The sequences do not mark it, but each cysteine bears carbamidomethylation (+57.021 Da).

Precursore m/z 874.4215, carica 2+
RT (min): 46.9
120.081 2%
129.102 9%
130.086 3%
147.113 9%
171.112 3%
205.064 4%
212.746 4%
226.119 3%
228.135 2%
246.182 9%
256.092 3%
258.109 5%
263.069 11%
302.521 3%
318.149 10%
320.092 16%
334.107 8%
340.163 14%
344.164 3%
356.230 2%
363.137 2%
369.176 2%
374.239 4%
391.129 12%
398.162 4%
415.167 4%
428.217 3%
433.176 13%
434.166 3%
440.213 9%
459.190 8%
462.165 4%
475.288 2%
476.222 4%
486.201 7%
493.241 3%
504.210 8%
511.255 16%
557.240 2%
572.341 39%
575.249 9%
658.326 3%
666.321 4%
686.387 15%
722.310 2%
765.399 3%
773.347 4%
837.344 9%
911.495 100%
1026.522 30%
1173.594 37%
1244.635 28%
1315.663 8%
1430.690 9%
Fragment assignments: 911.495: y8 | 572.341: y5 | 1173.594: y10 | 1026.522: y9 | 1244.635: y11 | 511.255: b6-CH4SO | 320.092: internal GM[Oxidation]D | 686.387: y6 | 340.163: internal PQN | 433.176: b4 | 391.129: internal GM[Oxidation]DA | 263.069: internal M[Oxidation]D | 318.149: b3 | 147.113: y1 | 246.182: y2 | 837.344: b8 | 129.102: y1-H2O | 1430.690: y13 | 575.249: b6 | 440.213: b5-CH4SO | 1315.663: y12 | 334.107: internal M[Oxidation]DA | 504.210: b5 | 486.201: b5-H2O | 258.109: internal DAA | 666.321: internal PQNPTQ | 205.064: internal GM[Oxidation] | 415.167: b4-H2O | 374.239: y3 | 773.347: b8-CH4SO | 658.326: y12++ | 226.119: internal PQ | 171.112: b2 | 130.086: y1-NH3 | 557.240: b6-H2O | 722.310: b7 | 356.230: y3-H2O | 475.288: y4 | 369.176: b4-CH4SO | 120.081: Imm-F | 228.135: internal QV
Best hit: LGM[Oxidation]DAAFDPQNPTQVK (99%)
Modifications: oxidation on M3
Formula: C75H118N20O26S
Monoisotopic mass: 1746.8247 Da
Precursor error: +2.2 ppm
Bonds covered: 13 of 15
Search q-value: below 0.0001
Protein: Valine--tRNA ligase (valS, A0AAD3X5E4)
Protein positions: 634-649

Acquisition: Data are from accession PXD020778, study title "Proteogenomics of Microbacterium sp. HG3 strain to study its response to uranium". Organism(s): Microbacterium sp. Recorded for this sample: strain: HG3. Proteolytic enzyme: trypsin. The mass spectrometer used for acquisition was Q Exactive HF.